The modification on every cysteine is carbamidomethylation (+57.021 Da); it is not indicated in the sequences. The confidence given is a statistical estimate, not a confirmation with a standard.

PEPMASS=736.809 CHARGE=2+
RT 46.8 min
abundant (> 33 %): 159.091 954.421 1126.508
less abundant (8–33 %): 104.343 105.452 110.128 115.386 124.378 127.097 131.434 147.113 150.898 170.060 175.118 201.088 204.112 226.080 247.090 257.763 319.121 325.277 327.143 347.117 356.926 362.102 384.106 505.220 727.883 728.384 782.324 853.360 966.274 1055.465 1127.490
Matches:
1. WCATTANYDQDK - 0.99
Chemical formula: C62H89N17O23S | Theoretical neutral mass: 1471.6038 Da | Bond coverage: 7 of 11 | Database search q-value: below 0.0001 | Protein's organism: Mus musculus
Fragment assignments: {"147.113": "y(1)", "159.091": "W immonium", "319.121": "a(2)", "347.117": "b(2)", "505.220": "y(4)", "782.324": "y(6)", "853.360": "y(7)", "954.421": "y(8)", "1055.465": "y(9)", "1126.508": "y(10)"}

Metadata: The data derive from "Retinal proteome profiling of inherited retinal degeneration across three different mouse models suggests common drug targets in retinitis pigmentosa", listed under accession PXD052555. This sample is of Mus musculus origin. Recorded for this sample: material: retina; genotype: Pde6b rd10 homozygous; health: retinitis pigmentosa model; time: postnatal day 38; setting: dark rearing to postnatal day 28, then cyclic light rearing for 9 days; sex: female. Enzyme used for proteolysis: trypsin. Fragmentation by HCD; spectra measured on Q Exactive.